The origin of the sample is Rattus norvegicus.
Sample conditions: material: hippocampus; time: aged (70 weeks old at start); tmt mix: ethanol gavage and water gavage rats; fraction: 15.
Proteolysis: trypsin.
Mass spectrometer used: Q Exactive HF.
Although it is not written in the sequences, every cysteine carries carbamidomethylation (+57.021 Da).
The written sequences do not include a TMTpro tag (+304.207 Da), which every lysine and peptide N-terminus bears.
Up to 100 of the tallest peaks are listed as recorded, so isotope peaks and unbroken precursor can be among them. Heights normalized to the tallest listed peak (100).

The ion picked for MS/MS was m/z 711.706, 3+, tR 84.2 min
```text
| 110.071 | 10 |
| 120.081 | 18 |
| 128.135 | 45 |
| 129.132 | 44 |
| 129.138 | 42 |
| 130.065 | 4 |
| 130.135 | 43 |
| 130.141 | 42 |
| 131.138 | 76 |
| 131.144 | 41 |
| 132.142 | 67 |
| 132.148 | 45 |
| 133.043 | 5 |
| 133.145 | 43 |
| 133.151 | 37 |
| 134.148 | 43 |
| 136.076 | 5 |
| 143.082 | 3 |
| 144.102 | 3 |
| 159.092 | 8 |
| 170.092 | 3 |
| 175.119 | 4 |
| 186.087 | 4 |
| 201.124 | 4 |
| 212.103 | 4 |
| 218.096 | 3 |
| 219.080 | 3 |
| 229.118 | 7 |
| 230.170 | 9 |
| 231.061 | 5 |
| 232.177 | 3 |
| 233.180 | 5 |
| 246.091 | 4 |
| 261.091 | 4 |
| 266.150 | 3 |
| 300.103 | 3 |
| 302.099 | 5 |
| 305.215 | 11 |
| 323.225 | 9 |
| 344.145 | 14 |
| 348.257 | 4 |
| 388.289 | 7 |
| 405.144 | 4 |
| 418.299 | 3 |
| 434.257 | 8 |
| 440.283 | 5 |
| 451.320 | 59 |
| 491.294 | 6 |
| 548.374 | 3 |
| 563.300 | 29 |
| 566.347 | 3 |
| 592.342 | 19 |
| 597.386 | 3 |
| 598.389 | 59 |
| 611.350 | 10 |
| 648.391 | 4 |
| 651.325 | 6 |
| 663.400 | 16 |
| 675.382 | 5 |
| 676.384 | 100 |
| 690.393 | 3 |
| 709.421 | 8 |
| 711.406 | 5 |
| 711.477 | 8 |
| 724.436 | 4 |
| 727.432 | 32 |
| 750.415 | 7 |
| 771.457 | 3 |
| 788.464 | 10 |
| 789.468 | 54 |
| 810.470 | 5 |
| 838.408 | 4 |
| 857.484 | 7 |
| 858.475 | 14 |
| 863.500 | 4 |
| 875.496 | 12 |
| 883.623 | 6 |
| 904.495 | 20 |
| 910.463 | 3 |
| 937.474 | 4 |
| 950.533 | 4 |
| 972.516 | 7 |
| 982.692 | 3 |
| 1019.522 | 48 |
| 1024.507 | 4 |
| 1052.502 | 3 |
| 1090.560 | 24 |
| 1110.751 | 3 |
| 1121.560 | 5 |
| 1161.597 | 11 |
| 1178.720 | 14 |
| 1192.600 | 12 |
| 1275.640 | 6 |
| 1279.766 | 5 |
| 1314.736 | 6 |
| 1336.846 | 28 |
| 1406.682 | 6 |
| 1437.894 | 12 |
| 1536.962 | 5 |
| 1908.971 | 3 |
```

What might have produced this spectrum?
1. EELLDDAANMEFK	99%

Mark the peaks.
y1 +K 451.320
y2 +F 598.389
y3 +E 727.432
y4 +M 858.475
y5 +N 972.516
b1 +E 434.257
b2 +E 563.300
b3 +L 676.384
b4 +L 789.468
b5 +D 904.495
b6 +D 1019.522
b7 +A 1090.560
b8 +A 1161.597
b9 +N 1275.640
b10 +M 1406.682
y3-H2O 709.421
b4-H2O 771.457
a3 648.391
int(AA) 143.082
int(AN) 186.087
int(LD-CO) 201.124
int(NM-CO) 218.096
int(LD) 229.118
int(DD) 231.061
int(NM) 246.091
int(ME) 261.091
int(DDA) 302.099
int(LDD) 344.145
imm. F 120.081
tag ion 305.215
reporter ion 128.135
reporter ion 129.132
reporter ion 129.138
reporter ion 130.135
reporter ion 130.141
reporter ion 131.138
reporter ion 131.144
reporter ion 132.142
reporter ion 132.148
reporter ion 133.145
reporter ion 133.151
reporter ion 134.148

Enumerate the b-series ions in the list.
b1, b2, b3, b4, b5, b6, b7, b8, b9 and b10.

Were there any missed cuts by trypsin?
Count: 0.

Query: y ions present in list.
y1, y2, y3, y4 and y5.

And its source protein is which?
Dual serine/threonine and tyrosine protein kinase (Dstyk, Q6XUX2), residues 427 to 439.